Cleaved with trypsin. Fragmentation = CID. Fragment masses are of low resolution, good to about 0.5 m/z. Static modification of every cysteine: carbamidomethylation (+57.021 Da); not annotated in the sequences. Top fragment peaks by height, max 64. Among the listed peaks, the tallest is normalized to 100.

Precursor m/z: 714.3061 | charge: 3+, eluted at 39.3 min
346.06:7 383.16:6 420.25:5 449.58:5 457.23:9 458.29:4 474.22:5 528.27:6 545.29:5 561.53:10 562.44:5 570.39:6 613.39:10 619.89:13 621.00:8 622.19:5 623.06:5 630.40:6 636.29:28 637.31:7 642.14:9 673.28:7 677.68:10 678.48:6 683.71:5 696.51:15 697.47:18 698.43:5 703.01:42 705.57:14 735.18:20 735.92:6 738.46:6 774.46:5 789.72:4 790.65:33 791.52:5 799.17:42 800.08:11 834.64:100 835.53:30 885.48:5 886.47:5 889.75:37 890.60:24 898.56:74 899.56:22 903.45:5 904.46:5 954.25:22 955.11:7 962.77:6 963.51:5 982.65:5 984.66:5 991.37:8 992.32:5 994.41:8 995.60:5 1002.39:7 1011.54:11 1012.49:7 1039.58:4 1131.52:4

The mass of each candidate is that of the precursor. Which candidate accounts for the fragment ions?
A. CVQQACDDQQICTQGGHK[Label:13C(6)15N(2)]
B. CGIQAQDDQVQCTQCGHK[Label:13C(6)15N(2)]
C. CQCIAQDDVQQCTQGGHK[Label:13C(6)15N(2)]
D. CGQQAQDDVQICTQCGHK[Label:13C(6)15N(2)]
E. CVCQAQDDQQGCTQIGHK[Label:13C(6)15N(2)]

Best fit: D

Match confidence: near certain, 99%
Peak labels: 346.06 = b3 | 457.23 = b4-NH3 | 474.22 = b4 | 528.27 = b5-NH3 | 545.29 = b5 | 561.53 = y9-H2O++ | 570.39 = y9++ | 613.39 = b11-H2O++ | 619.89 = y10++ | 642.14 = y16+++ | 673.28 = b6 | 677.68 = y11++ | 735.18 = y12++ | 738.46 = y6 | 799.17 = y13++ | 834.64 = y14++ | 898.56 = y15++ or y7 | 903.45 = b8 | 991.37 = y17++ | 1002.39 = b9 | 1011.54 = y8 | 1012.49 = y8 M+1